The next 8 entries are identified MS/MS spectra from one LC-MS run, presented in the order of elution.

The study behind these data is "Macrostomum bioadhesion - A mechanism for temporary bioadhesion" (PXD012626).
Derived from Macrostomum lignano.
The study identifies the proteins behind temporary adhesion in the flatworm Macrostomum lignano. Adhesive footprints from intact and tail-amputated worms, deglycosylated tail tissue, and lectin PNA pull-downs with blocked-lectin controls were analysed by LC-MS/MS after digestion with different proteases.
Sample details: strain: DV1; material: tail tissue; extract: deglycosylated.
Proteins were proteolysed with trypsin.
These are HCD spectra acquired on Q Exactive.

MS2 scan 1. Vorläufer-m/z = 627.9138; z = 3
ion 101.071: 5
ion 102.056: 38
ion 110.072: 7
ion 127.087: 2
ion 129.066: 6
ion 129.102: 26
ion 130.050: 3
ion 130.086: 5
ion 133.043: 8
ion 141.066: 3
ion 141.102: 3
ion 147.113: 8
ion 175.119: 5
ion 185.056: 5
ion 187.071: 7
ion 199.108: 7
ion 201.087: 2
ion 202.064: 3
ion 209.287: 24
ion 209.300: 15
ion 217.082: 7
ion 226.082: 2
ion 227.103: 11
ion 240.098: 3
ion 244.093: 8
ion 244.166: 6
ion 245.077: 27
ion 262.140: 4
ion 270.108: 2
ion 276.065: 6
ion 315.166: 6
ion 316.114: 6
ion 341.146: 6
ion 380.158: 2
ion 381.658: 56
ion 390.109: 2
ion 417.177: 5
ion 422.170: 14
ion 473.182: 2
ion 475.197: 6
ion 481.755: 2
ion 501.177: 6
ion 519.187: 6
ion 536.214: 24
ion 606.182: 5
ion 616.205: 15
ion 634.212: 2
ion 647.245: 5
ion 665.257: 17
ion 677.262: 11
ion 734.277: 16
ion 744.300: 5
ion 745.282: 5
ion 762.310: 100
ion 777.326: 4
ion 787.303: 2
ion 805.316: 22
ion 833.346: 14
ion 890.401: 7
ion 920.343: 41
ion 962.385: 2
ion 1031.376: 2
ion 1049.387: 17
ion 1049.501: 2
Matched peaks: {"101.071": "internal GA-CO", "102.056": "imm E", "129.066": "internal GA", "129.102": "y1-H2O", "130.086": "y1-NH3", "133.043": "imm C(cam)", "147.113": "y1", "187.071": "internal AD", "199.108": "internal PE-CO", "201.087": "internal EA", "217.082": "internal DE-CO", "226.082": "internal EN-H2O", "227.103": "internal PE", "244.093": "internal EN", "245.077": "internal DE", "262.140": "y2", "276.065": "internal DC[+57.0215]", "315.166": "b3", "316.114": "internal ADE", "341.146": "internal PEN", "381.658": "y6^2", "390.109": "internal NC[+57.0215]D", "417.177": "y7^2", "422.170": "y3", "473.182": "y8-NH3^2", "475.197": "b4", "501.177": "internal PENC[+57.0215]", "519.187": "y4-NH3", "536.214": "y4", "616.205": "internal PENC[+57.0215]D", "647.245": "y5-H2O", "665.257": "y5", "677.262": "b6", "734.277": "b7", "744.300": "y6-H2O", "745.282": "y6-NH3", "762.310": "y6", "777.326": "a8", "787.303": "b8-H2O", "805.316": "b8", "833.346": "y7", "920.343": "b9", "962.385": "y8", "1031.376": "b10-H2O", "1049.387": "b10"}
First choice: KADC[+57.0215]SDGADEAPENC[+57.0215]DK - very high, 99%
Observed mass: 1880.720 Da | Stretches of unproven order: K1-D3, S5-D6

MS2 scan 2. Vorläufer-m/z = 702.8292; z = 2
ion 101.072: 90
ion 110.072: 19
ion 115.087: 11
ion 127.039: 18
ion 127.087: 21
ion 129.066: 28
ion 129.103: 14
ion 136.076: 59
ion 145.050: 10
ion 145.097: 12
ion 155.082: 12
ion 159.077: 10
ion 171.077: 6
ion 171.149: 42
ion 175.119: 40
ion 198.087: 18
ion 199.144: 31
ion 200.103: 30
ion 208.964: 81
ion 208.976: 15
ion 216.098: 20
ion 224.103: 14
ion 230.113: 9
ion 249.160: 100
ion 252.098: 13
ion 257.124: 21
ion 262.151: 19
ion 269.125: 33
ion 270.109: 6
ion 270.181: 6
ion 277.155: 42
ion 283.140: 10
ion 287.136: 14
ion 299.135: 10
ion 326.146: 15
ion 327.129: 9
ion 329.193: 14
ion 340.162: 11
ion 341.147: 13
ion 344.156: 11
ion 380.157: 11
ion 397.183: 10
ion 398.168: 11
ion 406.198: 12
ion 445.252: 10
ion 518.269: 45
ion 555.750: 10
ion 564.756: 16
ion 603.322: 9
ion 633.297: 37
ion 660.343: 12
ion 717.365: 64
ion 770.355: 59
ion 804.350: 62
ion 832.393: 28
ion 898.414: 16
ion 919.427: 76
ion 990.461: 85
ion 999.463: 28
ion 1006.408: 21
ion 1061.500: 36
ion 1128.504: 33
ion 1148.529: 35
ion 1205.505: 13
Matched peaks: {"101.072": "a2", "129.066": "b2", "175.119": "y1", "198.087": "internal GGT-H2O", "216.098": "internal GGT", "230.113": "internal SAA", "257.124": "b3", "269.125": "internal AQS-H2O", "287.136": "internal AQS", "326.146": "b4-H2O", "327.129": "b4-NH3", "344.156": "b4", "397.183": "b5-H2O", "398.168": "b5-NH3", "445.252": "y5", "603.322": "y7", "660.343": "y8", "717.365": "y9", "832.393": "y10", "919.427": "y11", "990.461": "y12", "1061.500": "y13", "1148.529": "y14"}
First choice: GAQSAASDGGGTGGGVR - very high, 99%
Observed mass: 1403.644 Da | Stretches of unproven order: G1-A2, G11-T12, G13-V16

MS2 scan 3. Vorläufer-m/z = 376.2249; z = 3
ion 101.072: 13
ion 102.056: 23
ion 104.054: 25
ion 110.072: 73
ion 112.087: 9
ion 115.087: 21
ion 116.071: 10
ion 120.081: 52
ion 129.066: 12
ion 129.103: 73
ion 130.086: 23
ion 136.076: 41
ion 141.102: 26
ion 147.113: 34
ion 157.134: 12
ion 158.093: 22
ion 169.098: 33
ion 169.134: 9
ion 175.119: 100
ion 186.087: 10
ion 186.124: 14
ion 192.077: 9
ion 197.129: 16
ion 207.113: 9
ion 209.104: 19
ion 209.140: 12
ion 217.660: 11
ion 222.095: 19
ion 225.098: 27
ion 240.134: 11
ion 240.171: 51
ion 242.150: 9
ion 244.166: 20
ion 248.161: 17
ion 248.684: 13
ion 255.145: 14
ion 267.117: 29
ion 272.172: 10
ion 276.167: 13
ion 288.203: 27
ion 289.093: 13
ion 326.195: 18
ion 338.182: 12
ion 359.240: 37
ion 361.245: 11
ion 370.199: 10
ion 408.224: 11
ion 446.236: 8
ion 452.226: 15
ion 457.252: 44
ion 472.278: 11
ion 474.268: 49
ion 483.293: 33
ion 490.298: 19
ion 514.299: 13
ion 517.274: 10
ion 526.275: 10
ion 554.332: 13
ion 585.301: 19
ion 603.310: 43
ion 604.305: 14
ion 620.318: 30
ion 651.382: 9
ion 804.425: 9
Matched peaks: {"102.056": "imm E", "112.087": "imm R-NH3", "129.103": "b2^2", "158.093": "y1-NH3", "175.119": "y1", "240.171": "b2-NH3", "288.203": "y2", "359.240": "y3", "474.268": "y4", "585.301": "y5-H2O", "603.310": "y5"}
First choice: KKPAVEDAIR - very high, 99%
Observed mass: 1125.653 Da | Stretches of unproven order: P3-V5

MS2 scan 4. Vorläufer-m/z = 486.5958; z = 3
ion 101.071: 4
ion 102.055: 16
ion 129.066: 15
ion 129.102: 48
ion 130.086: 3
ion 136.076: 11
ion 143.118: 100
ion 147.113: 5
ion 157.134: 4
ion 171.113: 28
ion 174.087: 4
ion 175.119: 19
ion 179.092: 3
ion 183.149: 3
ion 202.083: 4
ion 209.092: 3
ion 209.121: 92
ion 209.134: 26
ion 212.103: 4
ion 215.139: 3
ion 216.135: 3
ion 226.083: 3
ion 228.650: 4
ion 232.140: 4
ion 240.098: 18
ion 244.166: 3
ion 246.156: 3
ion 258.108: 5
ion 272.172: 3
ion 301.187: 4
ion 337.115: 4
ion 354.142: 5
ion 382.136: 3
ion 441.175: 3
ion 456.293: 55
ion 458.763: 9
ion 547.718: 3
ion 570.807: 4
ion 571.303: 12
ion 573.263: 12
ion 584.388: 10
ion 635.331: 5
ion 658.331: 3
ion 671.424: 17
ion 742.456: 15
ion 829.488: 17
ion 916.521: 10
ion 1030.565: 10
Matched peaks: {"101.071": "imm Q", "102.055": "imm E", "143.118": "a2", "171.113": "b2", "174.087": "internal NS-CO", "175.119": "y1", "202.083": "internal NS", "216.135": "internal SK", "228.650": "y4^2", "240.098": "internal EQ-H2O", "246.156": "y2", "258.108": "internal EQ", "456.293": "y4", "458.763": "y9^2", "570.807": "y11-H2O^2", "571.303": "y11-NH3^2", "584.388": "y5", "635.331": "y12-H2O^2", "671.424": "y6", "742.456": "y7", "829.488": "y8", "916.521": "y9", "1030.565": "y10"}
First choice: GLEQNSSASKPLAR - very high, 99%
Observed mass: 1456.766 Da | Stretches of unproven order: G1-L2, E3-Q4, P11-L12

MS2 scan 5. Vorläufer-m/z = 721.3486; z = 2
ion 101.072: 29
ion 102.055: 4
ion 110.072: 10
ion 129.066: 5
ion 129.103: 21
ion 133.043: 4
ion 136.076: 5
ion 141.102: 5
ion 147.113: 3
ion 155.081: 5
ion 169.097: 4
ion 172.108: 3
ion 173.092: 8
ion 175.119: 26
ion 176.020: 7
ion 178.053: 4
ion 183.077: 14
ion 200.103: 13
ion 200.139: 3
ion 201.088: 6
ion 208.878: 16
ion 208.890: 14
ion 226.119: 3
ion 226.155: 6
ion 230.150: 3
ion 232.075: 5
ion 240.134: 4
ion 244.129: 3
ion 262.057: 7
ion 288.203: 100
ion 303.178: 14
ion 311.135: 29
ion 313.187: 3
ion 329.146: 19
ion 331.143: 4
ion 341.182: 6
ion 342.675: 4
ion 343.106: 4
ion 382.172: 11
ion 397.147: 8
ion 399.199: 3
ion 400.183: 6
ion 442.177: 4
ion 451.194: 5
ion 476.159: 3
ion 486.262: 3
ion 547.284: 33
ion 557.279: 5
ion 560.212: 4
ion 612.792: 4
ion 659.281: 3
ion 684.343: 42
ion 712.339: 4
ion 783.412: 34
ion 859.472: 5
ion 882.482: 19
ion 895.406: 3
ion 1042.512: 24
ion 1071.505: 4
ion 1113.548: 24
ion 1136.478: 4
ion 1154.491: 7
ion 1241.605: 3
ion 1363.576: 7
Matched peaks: {"101.072": "imm Q", "102.055": "a1", "110.072": "imm H", "133.043": "imm C(cam)", "172.108": "internal AQ-CO", "173.092": "a2", "175.119": "y1", "183.077": "b2-H2O", "200.103": "internal AQ", "201.088": "b2", "232.075": "internal AC[+57.0215]", "288.203": "y2", "311.135": "b3-H2O", "329.146": "b3", "331.143": "internal AC[+57.0215]V", "342.675": "y6^2", "382.172": "b4-H2O", "397.147": "internal HGSD", "400.183": "b4", "547.284": "y5", "557.279": "y10^2", "560.212": "b5", "612.792": "y11-NH3^2", "659.281": "b6", "684.343": "y6", "712.339": "prec-H2O^2", "783.412": "y7", "882.482": "y8", "895.406": "b8", "1042.512": "y9", "1113.548": "y10", "1136.478": "b11-H2O", "1154.491": "b11", "1241.605": "y11"}
First choice: EAQAC[+57.0215]VVHGSDLR - very high, 99%
Observed mass: 1440.683 Da | Stretches of unproven order: E1-A2, G9-D11

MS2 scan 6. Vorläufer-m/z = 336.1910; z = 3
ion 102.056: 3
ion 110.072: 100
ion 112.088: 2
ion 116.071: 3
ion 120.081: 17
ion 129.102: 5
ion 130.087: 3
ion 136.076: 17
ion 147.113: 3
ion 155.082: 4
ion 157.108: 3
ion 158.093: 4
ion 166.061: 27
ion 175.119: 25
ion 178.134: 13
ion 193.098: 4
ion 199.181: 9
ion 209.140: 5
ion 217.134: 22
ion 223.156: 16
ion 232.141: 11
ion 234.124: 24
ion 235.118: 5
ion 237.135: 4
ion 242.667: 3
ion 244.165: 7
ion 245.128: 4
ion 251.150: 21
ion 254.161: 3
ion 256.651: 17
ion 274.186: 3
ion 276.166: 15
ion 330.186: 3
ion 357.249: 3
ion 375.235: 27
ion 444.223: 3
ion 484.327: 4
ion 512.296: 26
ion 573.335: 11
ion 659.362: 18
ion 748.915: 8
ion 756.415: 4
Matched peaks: {"110.072": "imm H", "112.088": "imm R-NH3", "120.081": "imm F", "157.108": "y1-H2O", "158.093": "y1-NH3", "175.119": "y1", "209.140": "internal HV-CO", "217.134": "internal PF-CO", "223.156": "a2", "235.118": "internal HP", "237.135": "internal HV", "245.128": "internal PF", "251.150": "b2", "256.651": "y4^2", "276.166": "y2", "330.186": "y5^2", "375.235": "y3", "512.296": "y4", "659.362": "y5", "756.415": "y6"}
First choice: LHPFHVTR - very high, 99%
Observed mass: 1005.551 Da | Stretches of unproven order: L1-H2

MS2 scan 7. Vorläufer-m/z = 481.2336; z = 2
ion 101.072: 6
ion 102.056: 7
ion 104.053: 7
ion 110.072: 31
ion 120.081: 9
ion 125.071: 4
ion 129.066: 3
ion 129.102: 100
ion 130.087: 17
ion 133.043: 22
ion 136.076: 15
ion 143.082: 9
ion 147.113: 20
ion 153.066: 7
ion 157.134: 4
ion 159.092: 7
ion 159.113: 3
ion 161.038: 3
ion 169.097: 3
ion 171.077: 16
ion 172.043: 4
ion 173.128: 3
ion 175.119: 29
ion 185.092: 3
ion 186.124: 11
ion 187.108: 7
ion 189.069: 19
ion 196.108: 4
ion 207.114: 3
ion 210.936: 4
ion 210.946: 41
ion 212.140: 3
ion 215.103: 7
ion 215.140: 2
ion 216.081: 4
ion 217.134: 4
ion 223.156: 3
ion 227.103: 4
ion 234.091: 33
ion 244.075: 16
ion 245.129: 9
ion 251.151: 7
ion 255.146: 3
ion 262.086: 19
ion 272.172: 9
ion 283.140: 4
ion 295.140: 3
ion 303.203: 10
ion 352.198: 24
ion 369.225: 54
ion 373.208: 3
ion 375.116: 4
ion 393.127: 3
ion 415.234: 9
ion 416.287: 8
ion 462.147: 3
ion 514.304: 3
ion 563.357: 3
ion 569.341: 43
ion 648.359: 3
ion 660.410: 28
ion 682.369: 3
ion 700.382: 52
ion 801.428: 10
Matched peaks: {"104.053": "imm M", "133.043": "a1", "175.119": "y1", "234.091": "a2", "244.075": "b2-H2O", "255.146": "y2-NH3", "262.086": "b2", "272.172": "y2", "352.198": "y3-NH3", "369.225": "y3", "375.116": "b3-H2O", "393.127": "b3", "462.147": "b4-H2O", "569.341": "y5", "682.369": "y6-H2O", "700.382": "y6", "801.428": "y7"}
First choice: C[+57.0215]TMSLPPR - very high, 99%
Observed mass: 960.453 Da | Stretches of unproven order: S4-L5

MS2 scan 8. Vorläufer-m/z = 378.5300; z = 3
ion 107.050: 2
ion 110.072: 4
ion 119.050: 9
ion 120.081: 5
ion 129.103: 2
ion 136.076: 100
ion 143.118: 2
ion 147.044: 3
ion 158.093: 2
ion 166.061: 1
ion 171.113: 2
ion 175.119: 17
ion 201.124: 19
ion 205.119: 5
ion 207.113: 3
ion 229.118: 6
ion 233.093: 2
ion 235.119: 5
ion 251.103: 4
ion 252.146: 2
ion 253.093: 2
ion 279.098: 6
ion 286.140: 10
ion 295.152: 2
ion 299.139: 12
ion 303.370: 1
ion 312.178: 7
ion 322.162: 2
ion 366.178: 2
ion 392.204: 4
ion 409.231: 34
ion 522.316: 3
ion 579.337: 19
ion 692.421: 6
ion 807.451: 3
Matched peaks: {"110.072": "imm H", "136.076": "imm Y", "143.118": "internal LG-CO", "158.093": "y1-NH3", "171.113": "internal LG", "175.119": "y1", "201.124": "internal DL-CO", "205.119": "y3^2", "229.118": "internal DL", "235.119": "internal PH", "251.103": "internal YD-CO", "279.098": "internal YD", "286.140": "internal DLG", "295.152": "y2-NH3", "299.139": "a2", "312.178": "y2", "392.204": "y3-NH3", "409.231": "y3", "522.316": "y4", "579.337": "y5", "692.421": "y6", "807.451": "y7"}
First choice: YYDLGLPHR - very high, 99%
Observed mass: 1132.568 Da | Stretches of unproven order: none